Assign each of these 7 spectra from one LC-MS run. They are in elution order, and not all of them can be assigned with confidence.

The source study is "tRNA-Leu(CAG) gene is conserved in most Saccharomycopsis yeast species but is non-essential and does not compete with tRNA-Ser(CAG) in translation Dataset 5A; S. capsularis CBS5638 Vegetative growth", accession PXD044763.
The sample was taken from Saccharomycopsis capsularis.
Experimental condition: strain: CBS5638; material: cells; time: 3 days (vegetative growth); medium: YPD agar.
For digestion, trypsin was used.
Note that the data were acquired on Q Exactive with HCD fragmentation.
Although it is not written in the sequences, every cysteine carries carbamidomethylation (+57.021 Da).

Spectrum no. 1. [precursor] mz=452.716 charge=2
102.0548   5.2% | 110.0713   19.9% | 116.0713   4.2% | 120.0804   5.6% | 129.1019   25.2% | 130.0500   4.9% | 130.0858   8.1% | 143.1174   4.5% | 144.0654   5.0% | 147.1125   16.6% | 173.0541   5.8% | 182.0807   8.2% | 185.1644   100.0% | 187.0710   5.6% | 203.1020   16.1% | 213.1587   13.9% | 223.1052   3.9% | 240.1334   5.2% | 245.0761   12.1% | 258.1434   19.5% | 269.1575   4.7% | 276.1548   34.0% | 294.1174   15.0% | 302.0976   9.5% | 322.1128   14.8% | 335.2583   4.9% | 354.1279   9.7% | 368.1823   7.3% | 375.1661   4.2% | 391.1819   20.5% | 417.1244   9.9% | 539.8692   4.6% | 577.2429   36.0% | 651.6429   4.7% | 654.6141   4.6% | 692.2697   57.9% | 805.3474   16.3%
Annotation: no assignments
Leading candidate: no peptide assigned

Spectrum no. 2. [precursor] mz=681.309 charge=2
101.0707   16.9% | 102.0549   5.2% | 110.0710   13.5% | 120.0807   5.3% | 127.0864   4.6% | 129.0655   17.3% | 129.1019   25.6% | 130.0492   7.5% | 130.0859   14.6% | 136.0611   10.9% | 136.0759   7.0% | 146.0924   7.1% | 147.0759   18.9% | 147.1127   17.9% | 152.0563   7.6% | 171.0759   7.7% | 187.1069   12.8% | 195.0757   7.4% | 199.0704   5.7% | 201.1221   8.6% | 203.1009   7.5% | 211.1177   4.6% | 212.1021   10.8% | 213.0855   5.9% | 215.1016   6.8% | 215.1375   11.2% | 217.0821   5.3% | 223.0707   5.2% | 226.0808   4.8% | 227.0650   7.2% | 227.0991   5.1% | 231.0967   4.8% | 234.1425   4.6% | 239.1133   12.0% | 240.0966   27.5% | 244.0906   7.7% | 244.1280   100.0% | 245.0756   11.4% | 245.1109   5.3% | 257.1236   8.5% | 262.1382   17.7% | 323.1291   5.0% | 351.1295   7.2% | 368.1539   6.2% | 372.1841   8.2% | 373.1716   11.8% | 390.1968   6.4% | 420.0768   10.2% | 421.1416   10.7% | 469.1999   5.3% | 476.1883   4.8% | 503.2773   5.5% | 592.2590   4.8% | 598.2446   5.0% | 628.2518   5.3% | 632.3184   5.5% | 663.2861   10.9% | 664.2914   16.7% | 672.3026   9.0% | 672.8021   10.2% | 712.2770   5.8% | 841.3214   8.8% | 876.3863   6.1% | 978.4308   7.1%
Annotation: 147.1127 = y1; 262.1382 = y2; 390.1968 = y3; 503.2773 = y4; 632.3184 = y5; 876.3863 = y7; 257.1236 = b2; 129.1019 = y1-18; 130.0859 = y1-17; 244.1280 = y2-18; 245.1109 = y2-17; 372.1841 = y3-18; 373.1716 = y3-17; 239.1133 = b2-18; 240.0966 = b2-17; 368.1539 = b3-17; 469.1999 = b4-17; 598.2446 = b5-17; 712.2770 = b6-18; 841.3214 = b7-18; 101.0707 = a1; 672.3026 = precursor-18^2; 672.8021 = precursor-17^2; 203.1009 = int(TE-28); 213.0855 = int(TE-18); 217.0821 = int(ED-28); 227.0650 = int(ED-18); 231.0967 = int(TE); 244.0906 = int(QD); 245.0756 = int(ED); 102.0549 = immonium E
Leading candidate: QQQTEDELQDK (near certain)
Modifications: none; Calculated mass: 1360.6107 Da

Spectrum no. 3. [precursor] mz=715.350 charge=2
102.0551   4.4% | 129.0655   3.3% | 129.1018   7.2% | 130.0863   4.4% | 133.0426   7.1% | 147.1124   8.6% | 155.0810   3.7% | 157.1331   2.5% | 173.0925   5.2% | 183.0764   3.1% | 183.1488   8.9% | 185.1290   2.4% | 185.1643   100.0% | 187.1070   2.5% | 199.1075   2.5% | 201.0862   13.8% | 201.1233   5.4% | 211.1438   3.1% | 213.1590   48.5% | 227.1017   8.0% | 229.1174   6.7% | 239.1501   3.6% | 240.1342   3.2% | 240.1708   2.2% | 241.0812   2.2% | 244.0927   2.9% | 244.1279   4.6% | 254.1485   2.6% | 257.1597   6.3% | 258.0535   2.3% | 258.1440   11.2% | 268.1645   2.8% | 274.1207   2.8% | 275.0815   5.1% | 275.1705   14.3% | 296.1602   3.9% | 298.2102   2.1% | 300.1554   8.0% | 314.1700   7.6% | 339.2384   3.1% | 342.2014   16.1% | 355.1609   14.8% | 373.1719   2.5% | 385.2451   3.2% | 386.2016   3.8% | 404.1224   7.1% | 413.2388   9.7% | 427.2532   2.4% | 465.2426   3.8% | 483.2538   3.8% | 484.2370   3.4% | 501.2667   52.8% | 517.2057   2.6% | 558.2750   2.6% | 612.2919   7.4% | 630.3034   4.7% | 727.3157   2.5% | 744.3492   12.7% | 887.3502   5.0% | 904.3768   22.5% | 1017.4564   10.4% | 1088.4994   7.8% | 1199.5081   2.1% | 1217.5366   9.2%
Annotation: no assignments
Leading candidate: unknown

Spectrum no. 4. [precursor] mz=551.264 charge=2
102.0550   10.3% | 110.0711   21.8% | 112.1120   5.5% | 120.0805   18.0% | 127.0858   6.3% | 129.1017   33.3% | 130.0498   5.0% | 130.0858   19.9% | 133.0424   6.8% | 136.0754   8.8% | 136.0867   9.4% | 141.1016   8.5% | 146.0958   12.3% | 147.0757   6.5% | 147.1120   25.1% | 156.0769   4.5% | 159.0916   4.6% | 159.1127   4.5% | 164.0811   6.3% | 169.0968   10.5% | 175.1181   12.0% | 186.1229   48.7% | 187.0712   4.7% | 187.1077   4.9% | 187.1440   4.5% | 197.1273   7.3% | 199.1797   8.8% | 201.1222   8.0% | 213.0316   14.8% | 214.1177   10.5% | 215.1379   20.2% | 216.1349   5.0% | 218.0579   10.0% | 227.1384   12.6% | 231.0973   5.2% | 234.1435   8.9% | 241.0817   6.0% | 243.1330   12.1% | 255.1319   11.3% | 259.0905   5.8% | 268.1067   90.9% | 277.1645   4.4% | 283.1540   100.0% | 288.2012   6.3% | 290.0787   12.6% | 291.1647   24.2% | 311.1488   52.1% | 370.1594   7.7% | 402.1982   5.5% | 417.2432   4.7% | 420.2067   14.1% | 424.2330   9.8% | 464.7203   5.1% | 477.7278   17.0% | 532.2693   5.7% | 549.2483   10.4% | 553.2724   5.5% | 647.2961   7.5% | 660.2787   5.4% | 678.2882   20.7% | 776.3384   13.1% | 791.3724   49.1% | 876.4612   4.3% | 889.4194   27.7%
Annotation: 147.1120 = y1; 234.1435 = y2; 291.1647 = y3; 420.2067 = y4; 549.2483 = y5; 678.2882 = y6; 791.3724 = y7; 464.7203 = y8^2; 311.1488 = b2; 424.2330 = b3; 553.2724 = b4; 129.1017 = y1-18; 130.0858 = y1-17; 216.1349 = y2-18; 402.1982 = y4-18; 660.2787 = y6-18; 146.0958 = a1; 283.1540 = a2; 187.0712 = int(EG); 215.1379 = int(IE-28); 231.0973 = int(EE-28); 241.0817 = int(EE-18); 243.1330 = int(IE); 259.0905 = int(EE); 102.0550 = immonium E; 110.0711 = immonium H; 120.0805 = immonium F
Leading candidate: (+26)-FHIEEEGSK (very likely)
Modifications: an acetaldehyde adduct on the N-terminus; Calculated mass: 1100.5138 Da

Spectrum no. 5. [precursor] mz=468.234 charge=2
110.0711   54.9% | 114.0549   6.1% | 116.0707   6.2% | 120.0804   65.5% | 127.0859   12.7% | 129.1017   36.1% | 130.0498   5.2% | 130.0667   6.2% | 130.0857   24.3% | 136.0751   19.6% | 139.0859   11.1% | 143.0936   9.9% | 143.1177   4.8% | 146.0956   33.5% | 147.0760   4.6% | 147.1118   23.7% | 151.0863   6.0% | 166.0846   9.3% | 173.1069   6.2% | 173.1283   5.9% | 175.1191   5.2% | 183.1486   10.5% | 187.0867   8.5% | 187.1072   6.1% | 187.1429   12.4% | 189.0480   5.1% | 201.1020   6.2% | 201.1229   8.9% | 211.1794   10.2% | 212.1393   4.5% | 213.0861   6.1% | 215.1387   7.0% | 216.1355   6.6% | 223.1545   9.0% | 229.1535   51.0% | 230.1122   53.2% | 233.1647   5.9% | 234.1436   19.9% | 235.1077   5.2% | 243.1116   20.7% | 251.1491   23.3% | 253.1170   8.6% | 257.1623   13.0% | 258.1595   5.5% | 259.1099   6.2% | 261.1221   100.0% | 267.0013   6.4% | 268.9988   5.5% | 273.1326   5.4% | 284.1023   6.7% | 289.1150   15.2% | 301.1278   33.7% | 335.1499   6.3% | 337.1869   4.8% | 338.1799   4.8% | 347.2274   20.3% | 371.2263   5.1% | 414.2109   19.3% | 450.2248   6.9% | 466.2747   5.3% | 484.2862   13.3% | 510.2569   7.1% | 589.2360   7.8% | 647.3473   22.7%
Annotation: 147.1118 = y1; 234.1436 = y2; 347.2274 = y3; 484.2862 = y4; 647.3473 = y5; 289.1150 = b2; 589.2360 = b4; 129.1017 = y1-18; 130.0857 = y1-17; 216.1355 = y2-18; 466.2747 = y4-18; 114.0549 = a1; 261.1221 = a2; 173.1283 = int(LS-28); 201.1229 = int(LS); 223.1545 = int(HL-28); 251.1491 = int(HL); 273.1326 = int(YH-28); 301.1278 = int(YH); 338.1799 = int(HLS); 414.2109 = int(YHL); 110.0711 = immonium H; 120.0804 = immonium F; 136.0751 = immonium Y
Leading candidate: (+26)-DFYHLSK (very likely)
Modifications: an acetaldehyde adduct on the N-terminus; Calculated mass: 934.4549 Da

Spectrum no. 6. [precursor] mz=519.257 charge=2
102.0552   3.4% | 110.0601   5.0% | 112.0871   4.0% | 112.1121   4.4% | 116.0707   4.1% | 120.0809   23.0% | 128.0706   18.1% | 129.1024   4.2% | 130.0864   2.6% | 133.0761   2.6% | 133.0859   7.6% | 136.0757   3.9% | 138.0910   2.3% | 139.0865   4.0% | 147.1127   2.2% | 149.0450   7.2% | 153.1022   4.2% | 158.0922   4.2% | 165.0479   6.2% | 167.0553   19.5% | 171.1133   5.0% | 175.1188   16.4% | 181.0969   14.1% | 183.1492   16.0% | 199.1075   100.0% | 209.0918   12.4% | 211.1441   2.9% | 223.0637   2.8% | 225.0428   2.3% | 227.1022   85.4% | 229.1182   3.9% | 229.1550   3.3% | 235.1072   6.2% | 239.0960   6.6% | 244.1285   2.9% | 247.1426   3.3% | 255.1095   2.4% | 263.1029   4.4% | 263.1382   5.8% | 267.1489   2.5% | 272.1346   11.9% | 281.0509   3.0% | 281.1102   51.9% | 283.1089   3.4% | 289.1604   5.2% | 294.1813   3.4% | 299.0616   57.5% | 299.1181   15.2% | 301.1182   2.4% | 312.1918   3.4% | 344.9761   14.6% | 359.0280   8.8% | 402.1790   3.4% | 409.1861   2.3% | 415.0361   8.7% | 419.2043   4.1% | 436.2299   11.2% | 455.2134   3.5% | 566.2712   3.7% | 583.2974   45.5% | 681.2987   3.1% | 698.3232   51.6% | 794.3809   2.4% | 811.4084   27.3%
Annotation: 175.1188 = y1; 289.1604 = y2; 436.2299 = y3; 583.2974 = y4; 698.3232 = y5; 811.4084 = y6; 227.1022 = b2; 455.2134 = b4; 158.0922 = y1-17; 272.1346 = y2-17; 419.2043 = y3-17; 566.2712 = y4-17; 681.2987 = y5-17; 794.3809 = y6-17; 209.0918 = b2-18; 128.0706 = a1; 199.1075 = a2; 312.1918 = a3; 229.1182 = int(ID); 235.1072 = int(DF-28); 263.1029 = int(DF); 409.1861 = int(FFN); 102.0552 = immonium E; 112.0871 = immonium R-17; 120.0809 = immonium F
Leading candidate: (+26)-EAIDFFNR (very likely)
Modifications: an acetaldehyde adduct on the N-terminus; Calculated mass: 1036.4978 Da

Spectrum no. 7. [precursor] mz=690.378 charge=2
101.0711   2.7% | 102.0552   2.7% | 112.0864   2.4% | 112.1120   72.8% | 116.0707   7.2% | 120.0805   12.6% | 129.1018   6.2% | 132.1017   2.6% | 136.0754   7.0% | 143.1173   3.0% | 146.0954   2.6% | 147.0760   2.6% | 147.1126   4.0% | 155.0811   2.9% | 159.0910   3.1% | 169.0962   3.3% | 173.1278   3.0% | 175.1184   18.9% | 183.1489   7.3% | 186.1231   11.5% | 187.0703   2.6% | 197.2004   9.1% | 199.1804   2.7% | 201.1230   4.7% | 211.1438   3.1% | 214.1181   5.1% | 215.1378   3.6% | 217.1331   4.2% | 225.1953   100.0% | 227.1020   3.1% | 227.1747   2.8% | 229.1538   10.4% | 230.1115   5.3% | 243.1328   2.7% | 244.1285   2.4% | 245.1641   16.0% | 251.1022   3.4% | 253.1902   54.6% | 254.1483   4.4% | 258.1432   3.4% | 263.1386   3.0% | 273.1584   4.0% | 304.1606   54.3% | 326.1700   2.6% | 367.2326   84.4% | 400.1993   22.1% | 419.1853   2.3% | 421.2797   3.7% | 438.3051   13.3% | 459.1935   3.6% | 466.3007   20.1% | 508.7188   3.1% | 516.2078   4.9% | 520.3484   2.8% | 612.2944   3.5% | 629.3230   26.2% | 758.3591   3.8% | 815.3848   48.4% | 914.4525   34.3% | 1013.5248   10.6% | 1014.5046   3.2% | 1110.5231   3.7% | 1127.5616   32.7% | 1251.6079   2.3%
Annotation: 175.1184 = y1; 304.1606 = y2; 419.1853 = y3; 629.3230 = y5; 758.3591 = y6; 815.3848 = y7; 914.4525 = y8; 1013.5248 = y9; 1127.5616 = y10; 253.1902 = b2; 367.2326 = b3; 466.3007 = b4; 612.2944 = y5-17; 112.1120 = a1; 225.1953 = a2; 438.3051 = a4; 183.1489 = int(PI-28); 186.1231 = int(NV-28); 187.0703 = int(GE); 211.1438 = int(PI); 214.1181 = int(NV); 227.1020 = int(EP); 326.1700 = int(PID); 102.0552 = immonium E; 112.0864 = immonium R-17
Leading candidate: (+26)-IINVVGEPIDER (very likely)
Modifications: an acetaldehyde adduct on the N-terminus; Calculated mass: 1378.7456 Da